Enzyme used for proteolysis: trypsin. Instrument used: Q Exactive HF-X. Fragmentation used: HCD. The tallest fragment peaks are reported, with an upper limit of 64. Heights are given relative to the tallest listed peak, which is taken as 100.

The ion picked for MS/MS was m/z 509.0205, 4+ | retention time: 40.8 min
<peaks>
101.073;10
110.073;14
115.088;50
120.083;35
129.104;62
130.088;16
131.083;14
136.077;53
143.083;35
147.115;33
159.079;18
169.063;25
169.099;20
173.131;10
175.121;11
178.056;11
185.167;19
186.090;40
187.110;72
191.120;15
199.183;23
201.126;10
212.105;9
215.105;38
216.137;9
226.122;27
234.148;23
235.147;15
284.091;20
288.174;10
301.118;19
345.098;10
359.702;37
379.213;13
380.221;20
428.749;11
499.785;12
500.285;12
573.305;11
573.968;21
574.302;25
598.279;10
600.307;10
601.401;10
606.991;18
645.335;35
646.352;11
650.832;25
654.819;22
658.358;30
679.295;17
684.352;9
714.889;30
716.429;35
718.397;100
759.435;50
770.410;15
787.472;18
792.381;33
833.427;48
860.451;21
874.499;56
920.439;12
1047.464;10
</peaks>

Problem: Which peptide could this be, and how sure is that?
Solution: VDVYQHEFQKPESLVSK
Confidence: confident, 99%

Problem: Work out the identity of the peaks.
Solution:
m/z 101.07: Q immonium
m/z 110.07: H immonium
m/z 120.08: F immonium
m/z 129.10: y1-H2O
m/z 130.09: y1-NH3
m/z 136.08: Y immonium
m/z 147.12: y1
m/z 187.11: a2
m/z 215.11: b2
m/z 216.14: y2-H2O
m/z 234.15: y2
m/z 380.22: y7++
m/z 499.79: y9-NH3++
m/z 500.29: y9-NH3++ iso1
m/z 573.97: y14+++
m/z 574.30: y14+++ iso1
m/z 606.99: y15+++
m/z 645.34: y16+++
m/z 646.35: y11++
m/z 714.89: y12++
m/z 759.44: y7
m/z 770.41: y13-NH3++
m/z 860.45: y14++
Likely co-fragmented peptide: AASADVEIIK [z=2] - b2 143.08, y5 601.40, y6 716.43, y7 787.47, y8 874.50